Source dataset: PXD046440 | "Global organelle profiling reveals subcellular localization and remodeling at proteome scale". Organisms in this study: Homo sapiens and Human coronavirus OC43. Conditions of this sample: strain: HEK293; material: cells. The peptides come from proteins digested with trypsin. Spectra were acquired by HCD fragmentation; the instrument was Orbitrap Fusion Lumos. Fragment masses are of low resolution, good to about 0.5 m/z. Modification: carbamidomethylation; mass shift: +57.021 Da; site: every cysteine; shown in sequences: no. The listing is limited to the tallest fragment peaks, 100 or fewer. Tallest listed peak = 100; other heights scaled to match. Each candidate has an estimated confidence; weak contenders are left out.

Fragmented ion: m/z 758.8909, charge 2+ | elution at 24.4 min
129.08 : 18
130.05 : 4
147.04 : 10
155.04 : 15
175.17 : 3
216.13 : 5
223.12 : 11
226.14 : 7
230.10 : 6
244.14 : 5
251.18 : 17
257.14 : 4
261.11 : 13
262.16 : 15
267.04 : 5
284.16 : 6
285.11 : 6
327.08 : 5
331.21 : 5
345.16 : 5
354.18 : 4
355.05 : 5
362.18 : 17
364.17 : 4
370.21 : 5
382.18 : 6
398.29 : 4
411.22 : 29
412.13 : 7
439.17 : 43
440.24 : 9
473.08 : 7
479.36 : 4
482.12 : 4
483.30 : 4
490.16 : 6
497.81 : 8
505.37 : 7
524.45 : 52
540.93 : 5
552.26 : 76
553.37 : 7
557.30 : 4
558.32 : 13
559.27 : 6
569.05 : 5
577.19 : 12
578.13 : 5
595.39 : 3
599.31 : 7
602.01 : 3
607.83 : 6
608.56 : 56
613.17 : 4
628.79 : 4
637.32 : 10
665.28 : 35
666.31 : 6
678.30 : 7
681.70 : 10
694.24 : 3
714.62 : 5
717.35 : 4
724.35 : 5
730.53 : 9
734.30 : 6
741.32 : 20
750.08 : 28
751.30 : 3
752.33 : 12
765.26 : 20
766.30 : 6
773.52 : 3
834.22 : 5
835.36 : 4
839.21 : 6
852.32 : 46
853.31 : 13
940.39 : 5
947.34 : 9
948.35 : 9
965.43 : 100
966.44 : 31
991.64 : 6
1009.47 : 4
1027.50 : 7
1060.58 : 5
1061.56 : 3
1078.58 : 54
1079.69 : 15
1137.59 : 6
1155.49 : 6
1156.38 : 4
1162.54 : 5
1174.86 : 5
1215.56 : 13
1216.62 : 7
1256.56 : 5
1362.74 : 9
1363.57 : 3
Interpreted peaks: 147.04 is y1, 261.11 is y2, 362.18 is y3, 490.16 is y4, 577.19 is y5, 678.30 is y6, 765.26 is y7, 852.32 is y8, 965.43 is y9, 1078.58 is y10, 1215.56 is y11, 608.56 is y11(2+), 1362.74 is y12, 681.70 is y12(2+), 730.53 is y13(2+), 155.04 is b2, 439.17 is b4, 552.26 is b5, 665.28 is b6, 752.33 is b7, 940.39 is b9, 1027.50 is b10, 1155.49 is b11, 1256.56 is b12, 129.08 is y1-18, 244.14 is y2-17, 345.16 is y3-17, 473.08 is y4-17, 947.34 is y9-18, 948.35 is y9-17, 1060.58 is y10-18, 284.16 is b3-18, 734.30 is b7-18, 1009.47 is b10-18, 1137.59 is b11-18, 637.32 is a6, 724.35 is a7, 411.22 is a4 or b8-18(2+), 750.08 is parent-18(2+), 440.24 is b4 13C, 553.37 is b5 13C, 578.13 is y5 13C, 666.31 is b6 13C, 766.30 is y7 13C, 853.31 is y8 13C, 966.44 is y9 13C, 1079.69 is y10 13C, 1156.38 is b11 13C, 1216.62 is y11 13C, 1363.57 is y12 13C
Best match: GPFHILSSTSQTNK
Chance of being right: 0.99
Chemical formula: C66H105N19O22
Calculated monoisotopic mass: 1515.7682 Da
Matched intensity: 71%
Bond coverage: 13 of 13
Taxon: Homo sapiens
Observed mass: 1515.767 Da
Order taken from the database: none